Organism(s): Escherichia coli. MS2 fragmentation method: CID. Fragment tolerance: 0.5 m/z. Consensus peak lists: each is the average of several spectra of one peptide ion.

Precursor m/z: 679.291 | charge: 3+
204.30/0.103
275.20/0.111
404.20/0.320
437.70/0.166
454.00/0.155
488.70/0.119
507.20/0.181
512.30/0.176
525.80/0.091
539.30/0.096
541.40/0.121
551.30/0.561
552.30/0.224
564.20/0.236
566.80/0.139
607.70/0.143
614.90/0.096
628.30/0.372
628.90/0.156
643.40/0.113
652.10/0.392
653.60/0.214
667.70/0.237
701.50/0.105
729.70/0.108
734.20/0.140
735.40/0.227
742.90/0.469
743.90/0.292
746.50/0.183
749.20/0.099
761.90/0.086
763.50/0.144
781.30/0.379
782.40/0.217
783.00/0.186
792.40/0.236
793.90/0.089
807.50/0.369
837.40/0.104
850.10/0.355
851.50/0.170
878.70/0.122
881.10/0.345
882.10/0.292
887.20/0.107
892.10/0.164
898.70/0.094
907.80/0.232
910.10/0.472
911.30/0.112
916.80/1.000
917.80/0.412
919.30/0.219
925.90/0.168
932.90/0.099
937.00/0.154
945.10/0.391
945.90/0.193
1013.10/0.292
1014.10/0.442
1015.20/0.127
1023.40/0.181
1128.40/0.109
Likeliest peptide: HMMMDFGYLEETFEAGK (99%)
Chemical formula: C90H130N20O28S3 | Calculated mass: 2034.8526 Da | Matched intensity: 47% | Protein: Succinate dehydrogenase cytochrome b556 subunit (sdhC, P69054) | Species: Escherichia coli | Residues the ladder does not order: H1-G7
Matched peaks: 404.20 [y4] | 551.30 [y5 +F] | 652.10 [y6 +T] | 781.30 [y7 +E] | 910.10 [y8 +E] | 1023.40 [y9 +L] | 512.30 [y9++] | 850.10 [b7] | 1013.10 [b8 +Y] | 507.20 [b8++] | 628.30 [b10++ +LE] | 742.90 [b12++ +ET] | 881.10 [b14++ +FE] | 916.80 [b15++ +A] | 945.10 [b16++ +G] | 734.20 [b12-H2O++] | 907.80 [b15-H2O++] | 552.30 [y5 M+1] | 782.40 [y7 M+1]